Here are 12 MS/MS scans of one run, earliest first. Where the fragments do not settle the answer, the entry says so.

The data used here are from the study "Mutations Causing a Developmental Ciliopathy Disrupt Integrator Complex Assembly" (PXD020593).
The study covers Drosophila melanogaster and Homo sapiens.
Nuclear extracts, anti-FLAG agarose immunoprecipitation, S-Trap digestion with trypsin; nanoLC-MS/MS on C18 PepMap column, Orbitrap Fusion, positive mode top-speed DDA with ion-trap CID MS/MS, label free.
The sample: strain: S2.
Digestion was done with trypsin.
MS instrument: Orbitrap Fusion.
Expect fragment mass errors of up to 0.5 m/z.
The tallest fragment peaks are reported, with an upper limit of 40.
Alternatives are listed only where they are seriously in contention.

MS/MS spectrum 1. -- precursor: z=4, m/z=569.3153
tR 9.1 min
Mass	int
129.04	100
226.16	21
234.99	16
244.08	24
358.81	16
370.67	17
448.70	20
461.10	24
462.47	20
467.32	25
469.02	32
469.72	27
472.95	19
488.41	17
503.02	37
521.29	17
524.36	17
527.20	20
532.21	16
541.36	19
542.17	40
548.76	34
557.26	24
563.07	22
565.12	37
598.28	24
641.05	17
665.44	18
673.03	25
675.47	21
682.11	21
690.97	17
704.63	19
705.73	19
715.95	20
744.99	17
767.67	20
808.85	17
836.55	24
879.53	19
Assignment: KKPEEKPIKEEPNEEPKPK
How sure: good
Close rivals: none found
Bond coverage: 6 of 18
Fragment ions:
129.04 y1-H2O+ or b2++
244.08 y2+
370.67 b6++
469.02 y4+
469.72 y8++
565.12 precursor-H2O++++
598.28 y5+
641.05 y16+++

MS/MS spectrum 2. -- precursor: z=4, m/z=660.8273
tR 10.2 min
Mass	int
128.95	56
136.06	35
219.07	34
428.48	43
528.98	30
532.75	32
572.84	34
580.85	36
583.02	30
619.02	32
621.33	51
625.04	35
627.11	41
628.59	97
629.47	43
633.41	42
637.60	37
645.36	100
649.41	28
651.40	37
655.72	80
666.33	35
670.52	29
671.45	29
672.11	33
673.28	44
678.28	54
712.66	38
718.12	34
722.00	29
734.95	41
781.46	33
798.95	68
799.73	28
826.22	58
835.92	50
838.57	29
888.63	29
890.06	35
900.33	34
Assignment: no peptide assigned

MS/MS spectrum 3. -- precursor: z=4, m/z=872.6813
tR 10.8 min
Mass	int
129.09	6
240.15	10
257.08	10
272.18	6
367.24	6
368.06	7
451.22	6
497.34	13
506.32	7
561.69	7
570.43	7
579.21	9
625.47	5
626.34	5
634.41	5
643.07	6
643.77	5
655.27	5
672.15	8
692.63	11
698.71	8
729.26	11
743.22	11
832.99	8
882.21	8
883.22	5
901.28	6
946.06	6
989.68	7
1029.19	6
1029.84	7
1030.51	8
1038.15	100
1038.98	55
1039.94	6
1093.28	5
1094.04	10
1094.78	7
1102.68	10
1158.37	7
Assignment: not identified

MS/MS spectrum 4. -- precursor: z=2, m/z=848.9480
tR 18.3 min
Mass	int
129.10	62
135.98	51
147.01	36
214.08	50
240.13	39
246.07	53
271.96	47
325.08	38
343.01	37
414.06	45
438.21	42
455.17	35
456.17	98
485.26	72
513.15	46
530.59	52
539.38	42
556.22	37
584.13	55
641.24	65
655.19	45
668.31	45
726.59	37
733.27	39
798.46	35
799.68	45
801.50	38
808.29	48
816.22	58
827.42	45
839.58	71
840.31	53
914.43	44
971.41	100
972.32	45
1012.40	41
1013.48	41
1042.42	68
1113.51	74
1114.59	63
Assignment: unidentified

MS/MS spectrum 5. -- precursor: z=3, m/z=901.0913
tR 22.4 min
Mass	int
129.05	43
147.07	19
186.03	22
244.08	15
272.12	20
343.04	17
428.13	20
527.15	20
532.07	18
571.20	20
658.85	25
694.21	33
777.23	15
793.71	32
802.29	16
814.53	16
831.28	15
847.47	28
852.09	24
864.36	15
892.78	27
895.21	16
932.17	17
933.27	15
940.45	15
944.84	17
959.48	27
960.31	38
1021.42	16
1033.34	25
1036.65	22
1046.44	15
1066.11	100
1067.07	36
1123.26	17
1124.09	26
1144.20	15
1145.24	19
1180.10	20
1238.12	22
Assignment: KVDIDPDAC[Carbamidomethyl]ERDETEDLVLSEPR
How sure: good
Close rivals: none found
Bond coverage: 6 of 22; Taxon: Drosophila melanogaster
Fragment ions:
272.12 y2+
343.04 b3+
571.20 b5+
895.21 precursor-H2O+++
944.84 b16++
960.31 y16++
1066.11 y18++
1123.26 y19++
1180.10 y20++

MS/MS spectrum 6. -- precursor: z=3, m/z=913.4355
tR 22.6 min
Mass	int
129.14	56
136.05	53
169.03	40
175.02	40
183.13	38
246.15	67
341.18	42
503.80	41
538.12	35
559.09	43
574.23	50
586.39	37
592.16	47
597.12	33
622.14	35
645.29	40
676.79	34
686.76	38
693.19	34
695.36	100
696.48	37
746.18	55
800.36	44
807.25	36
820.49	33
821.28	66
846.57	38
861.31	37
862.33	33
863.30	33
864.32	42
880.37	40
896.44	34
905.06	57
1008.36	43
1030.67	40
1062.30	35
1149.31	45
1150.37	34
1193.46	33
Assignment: IKDMNNQADSLVESGQFDTAGIQEK
How sure: good
Close rivals: none found
Bond coverage: 7 of 24; Taxon: Drosophila melanogaster
Fragment ions:
559.09 b10++
574.23 y5+
645.29 y6+
746.18 y7+
861.31 y8+
1008.36 y9+
1193.46 y11+

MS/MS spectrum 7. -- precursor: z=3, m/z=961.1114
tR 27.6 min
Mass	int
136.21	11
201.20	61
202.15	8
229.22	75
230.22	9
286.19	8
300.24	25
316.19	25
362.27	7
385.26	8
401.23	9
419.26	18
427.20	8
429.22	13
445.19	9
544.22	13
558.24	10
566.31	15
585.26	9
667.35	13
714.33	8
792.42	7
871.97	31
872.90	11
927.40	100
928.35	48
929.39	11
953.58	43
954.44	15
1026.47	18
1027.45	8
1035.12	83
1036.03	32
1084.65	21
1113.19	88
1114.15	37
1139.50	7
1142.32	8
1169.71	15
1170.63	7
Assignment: no peptide assigned

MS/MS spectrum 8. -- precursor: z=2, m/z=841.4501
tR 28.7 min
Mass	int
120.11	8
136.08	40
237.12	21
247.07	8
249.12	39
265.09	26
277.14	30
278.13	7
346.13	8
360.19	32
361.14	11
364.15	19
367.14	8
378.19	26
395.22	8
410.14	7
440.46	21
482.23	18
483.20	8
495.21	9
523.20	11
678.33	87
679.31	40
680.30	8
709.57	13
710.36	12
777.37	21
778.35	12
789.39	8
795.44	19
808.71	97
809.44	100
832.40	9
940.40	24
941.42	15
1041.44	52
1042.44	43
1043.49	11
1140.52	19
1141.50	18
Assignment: unidentified

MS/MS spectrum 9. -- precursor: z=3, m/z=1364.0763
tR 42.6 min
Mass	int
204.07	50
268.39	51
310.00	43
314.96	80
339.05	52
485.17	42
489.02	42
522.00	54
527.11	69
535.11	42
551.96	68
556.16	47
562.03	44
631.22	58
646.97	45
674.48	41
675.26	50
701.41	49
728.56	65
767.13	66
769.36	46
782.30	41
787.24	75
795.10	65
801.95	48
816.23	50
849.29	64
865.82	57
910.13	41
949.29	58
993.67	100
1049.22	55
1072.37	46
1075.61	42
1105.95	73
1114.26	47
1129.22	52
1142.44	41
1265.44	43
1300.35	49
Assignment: no peptide assigned

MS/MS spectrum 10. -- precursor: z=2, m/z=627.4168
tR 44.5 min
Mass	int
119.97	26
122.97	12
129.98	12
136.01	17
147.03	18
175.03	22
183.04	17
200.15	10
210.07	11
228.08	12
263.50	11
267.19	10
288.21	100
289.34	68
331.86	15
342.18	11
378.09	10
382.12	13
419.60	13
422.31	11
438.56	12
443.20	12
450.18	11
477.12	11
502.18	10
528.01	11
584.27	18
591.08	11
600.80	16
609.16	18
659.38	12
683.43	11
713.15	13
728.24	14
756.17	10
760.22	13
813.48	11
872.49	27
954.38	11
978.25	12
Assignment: no peptide assigned

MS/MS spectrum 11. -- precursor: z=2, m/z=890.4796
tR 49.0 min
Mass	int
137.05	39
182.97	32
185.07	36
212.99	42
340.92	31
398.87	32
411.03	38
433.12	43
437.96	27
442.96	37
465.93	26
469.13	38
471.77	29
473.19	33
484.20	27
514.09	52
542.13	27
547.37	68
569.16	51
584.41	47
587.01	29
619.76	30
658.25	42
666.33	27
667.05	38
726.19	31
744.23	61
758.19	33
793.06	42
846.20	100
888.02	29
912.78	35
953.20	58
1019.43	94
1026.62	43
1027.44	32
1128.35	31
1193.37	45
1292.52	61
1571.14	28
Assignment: no reliable match

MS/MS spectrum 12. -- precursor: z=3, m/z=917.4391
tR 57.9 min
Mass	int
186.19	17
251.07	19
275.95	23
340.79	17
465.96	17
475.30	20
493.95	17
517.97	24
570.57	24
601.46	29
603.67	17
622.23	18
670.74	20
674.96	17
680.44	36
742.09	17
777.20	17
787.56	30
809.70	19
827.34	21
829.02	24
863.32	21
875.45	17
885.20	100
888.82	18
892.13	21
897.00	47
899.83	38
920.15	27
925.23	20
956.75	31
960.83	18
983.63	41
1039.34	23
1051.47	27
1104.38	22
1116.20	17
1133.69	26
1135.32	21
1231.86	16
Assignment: no confident match